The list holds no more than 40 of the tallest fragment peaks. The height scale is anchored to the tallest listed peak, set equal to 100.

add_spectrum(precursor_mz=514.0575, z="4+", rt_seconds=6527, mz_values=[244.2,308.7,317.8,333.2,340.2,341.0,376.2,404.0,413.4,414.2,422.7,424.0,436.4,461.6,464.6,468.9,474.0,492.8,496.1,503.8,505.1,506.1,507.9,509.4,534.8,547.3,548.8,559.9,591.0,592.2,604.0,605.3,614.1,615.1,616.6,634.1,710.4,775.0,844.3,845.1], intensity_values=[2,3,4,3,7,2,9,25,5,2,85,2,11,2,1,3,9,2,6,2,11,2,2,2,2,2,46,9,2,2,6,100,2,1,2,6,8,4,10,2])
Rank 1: [TMT6plex]-HLIIENFIPLEEK[TMT6plex], probability 0.90
Monoisotopic mass: 2052.2025 Da; Matched intensity: 70%; Backbone bonds with an ion: 5 of 12; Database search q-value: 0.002; Protein match: Kinesin-like protein KIF3B (Kif3b, Q61771); Organism: Mus musculus; Residues the ladder does not order: H1-F7, P9-L10
Annotation:
376.2: y1
422.7: y5 2+
505.1: y2
506.1: y2 isotope
548.8: b7 2+
605.3: b8 2+
634.1: y3
710.4: b10 2+
775.0: b11 2+
844.3: y5
845.1: y5 isotope

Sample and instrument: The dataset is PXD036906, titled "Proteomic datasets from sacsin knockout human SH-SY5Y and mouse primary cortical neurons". Sample organism: Mus musculus. Proteins were cut into peptides with trypsin. Fragmented by CID. Fragment tolerance: 0.5 m/z.